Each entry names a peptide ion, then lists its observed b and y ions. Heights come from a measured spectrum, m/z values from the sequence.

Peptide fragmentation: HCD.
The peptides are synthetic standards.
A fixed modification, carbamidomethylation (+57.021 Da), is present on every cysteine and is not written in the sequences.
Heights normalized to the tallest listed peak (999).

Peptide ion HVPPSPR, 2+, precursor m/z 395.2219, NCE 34
175.119  396 "y1"
237.135  999 "b2"
272.172  235 "y2"
334.187  77 "b3"

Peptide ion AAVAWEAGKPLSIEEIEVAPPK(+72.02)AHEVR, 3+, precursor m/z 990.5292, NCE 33
143.081  28 "b2"
175.119  117 "y1"
242.150  139 "b3"
274.187  75 "y2"
313.187  118 "b4"
406.225  16 "y6++"
454.751  68 "y7++"
499.266  64 "b5"
503.277  287 "y8++"
538.796  26 "y9++"
540.289  47 "y4"
588.330  15 "y10++"
611.326  49 "y5"
628.309  68 "b6"
699.346  52 "b7"
712.383  39 "b14++"
756.367  35 "b8"
776.904  24 "b15++"
811.442  23 "y6"
884.462  47 "b9"
908.495  128 "y7"
1005.548  999 "y8"
1076.585  306 "y9"
1094.599  20 "b11"
1175.653  159 "y10"
1181.631  30 "b12"
1294.715  20 "b13"
1304.696  139 "y11"
1417.780  33 "y12"
1423.758  37 "b14"
1552.801  60 "b15"
1675.865  16 "y14"

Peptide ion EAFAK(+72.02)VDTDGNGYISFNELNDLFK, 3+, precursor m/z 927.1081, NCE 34
147.113  588 "y1"
201.087  365 "b2"
204.136  999 "y3++"
294.181  454 "y2"
522.292  274 "y4"
619.309  460 "b5"
636.335  612 "y5"
718.377  357 "b6"
749.419  261 "y6"
992.505  653 "y8"
1139.573  346 "y9"
1226.605  602 "y10"
1277.564  343 "b12"

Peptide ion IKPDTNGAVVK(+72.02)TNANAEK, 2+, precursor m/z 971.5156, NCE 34
147.113  327 "y1"
276.155  255 "y2"
347.193  223 "y3"
461.235  201 "y4"
532.273  269 "y5"
646.315  220 "y6"
747.363  413 "y7"
850.926  409 "y16++"
947.479  949 "y8"
1046.548  999 "y9"
1145.616  513 "y10"
1273.675  391 "y12"
1387.718  246 "y13"
1488.765  182 "y14"
1700.845  352 "y16"

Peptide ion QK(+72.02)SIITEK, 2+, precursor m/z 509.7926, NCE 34
147.113  999 "y1"
276.155  338 "y2"
329.182  155 "b2"
377.203  886 "y3"
416.214  51 "b3"
490.287  535 "y4"
529.298  55 "b4"
603.371  178 "y5"
690.403  943 "y6"
890.519  106 "y7"

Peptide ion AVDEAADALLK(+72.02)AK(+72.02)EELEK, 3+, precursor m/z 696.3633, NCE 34
147.113  256 "y1"
171.113  390 "b2"
276.155  125 "y2"
286.140  227 "b3"
389.239  162 "y3"
415.182  108 "b4"
424.224  45 "y6++"
459.743  35 "y7++"
486.219  60 "b5"
518.282  216 "y4"
557.257  49 "b6"
559.801  131 "y8++"
647.325  342 "y5"
672.284  152 "b7"
743.321  238 "b8"
847.441  510 "y6"
856.405  175 "b9"
901.475  51 "y15++"
918.478  999 "y7"
969.489  49 "b10"
1118.594  628 "y8"
1231.678  344 "y9"
1344.762  62 "y10"

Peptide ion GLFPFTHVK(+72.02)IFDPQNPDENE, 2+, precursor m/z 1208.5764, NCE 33
148.060  36 "y1"
171.113  46 "b2"
262.103  129 "y2"
318.181  47 "b3"
391.146  56 "y3"
506.173  32 "y4"
603.226  999 "y5"
663.350  22 "b6"
717.269  167 "y6"
800.409  225 "b7"
899.477  523 "b8"
942.380  216 "y8"
1099.594  645 "b9"
1212.678  435 "b10"
1359.746  247 "b11"
1474.773  695 "b12"
1571.826  42 "b13"
1699.884  103 "b14"
1813.927  173 "b15"

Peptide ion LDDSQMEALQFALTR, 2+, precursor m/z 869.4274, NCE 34
175.119  383 "y1"
229.118  310 "b2"
276.167  189 "y2"
344.145  271 "b3"
389.251  235 "y3"
431.177  122 "b4"
460.288  239 "y4"
559.236  87 "b5"
607.356  410 "y5"
690.276  47 "b6"
735.415  492 "y6"
819.319  39 "b7"
848.499  424 "y7"
890.356  54 "b8"
919.536  866 "y8"
1048.579  999 "y9"
1179.619  834 "y10"
1307.678  161 "y11"
1394.710  110 "y12"
1509.737  49 "y13"

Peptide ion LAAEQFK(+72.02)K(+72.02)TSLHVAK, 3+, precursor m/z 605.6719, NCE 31
147.113  267 "y1"
185.128  999 "b2"
218.150  226 "y2"
256.166  110 "b3"
317.218  109 "y3"
385.208  38 "b4"
454.277  150 "y4"
478.282  71 "y8++"
513.267  15 "b5"
567.361  35 "y5"
578.340  185 "y9++"
651.874  128 "y10++"
654.393  146 "y6"
681.369  2 "b11++"
715.904  56 "y11++"
755.441  243 "y7"
780.425  50 "y12++"
815.944  195 "y13++"
851.462  98 "y14++"
860.451  13 "b7"
955.557  227 "y8"
1155.673  155 "y9"
1302.742  69 "y10"
1498.790  3 "b12"
1630.880  4 "y13"

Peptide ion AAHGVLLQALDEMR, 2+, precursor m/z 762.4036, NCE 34
143.081  21 "b2"
175.119  335 "y1"
280.140  484 "b3"
306.159  322 "y2"
337.162  574 "b4"
435.202  348 "y3"
436.230  438 "b5"
549.314  207 "b6"
550.229  81 "y4"
662.398  81 "b7"
663.313  92 "y5"
691.366  240 "y12++"
734.350  260 "y6"
790.457  17 "b8"
861.494  32 "b9"
862.409  298 "y7"
975.493  583 "y8"
1088.577  902 "y9"
1187.645  296 "y10"
1218.648  19 "b12"
1244.667  999 "y11"
1381.726  27 "y12"

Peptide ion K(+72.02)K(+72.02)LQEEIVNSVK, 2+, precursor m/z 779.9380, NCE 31
147.113  372 "y1"
246.181  170 "y2"
333.213  222 "y3"
401.239  959 "b2"
447.256  348 "y4"
450.737  56 "b6++"
514.324  411 "b3"
546.325  261 "y5"
579.822  16 "y10++"
659.409  119 "y6"
679.880  28 "y11++"
771.425  178 "b5"
788.451  207 "y7"
900.467  137 "b6"
917.494  425 "y8"
1013.551  43 "b7"
1045.552  440 "y9"
1112.620  45 "b8"
1158.636  999 "y10"
1226.663  18 "b9"
1358.753  59 "y11"
1412.763  11 "b11"

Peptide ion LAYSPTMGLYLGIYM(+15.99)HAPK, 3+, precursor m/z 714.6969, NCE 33
147.113  619 "y1"
185.128  687 "b2"
244.166  788 "y2"
315.203  181 "y3"
348.192  178 "b3"
466.737  158 "y8++"
762.360  441 "y6"
821.386  332 "b8"
854.433  481 "y15++"
932.466  999 "y8"
934.470  214 "b9"
1045.550  525 "y9"
1208.613  422 "y10"
1378.719  423 "y12"

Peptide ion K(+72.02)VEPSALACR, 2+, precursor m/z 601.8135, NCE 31
175.119  999 "y1"
300.192  695 "b2"
406.187  57 "y3"
429.234  432 "b3"
526.287  134 "b4"
590.308  14 "y5"
677.340  56 "y6"
684.356  30 "b6"
868.477  5 "b8"
903.435  30 "y8"
1002.504  59 "y9"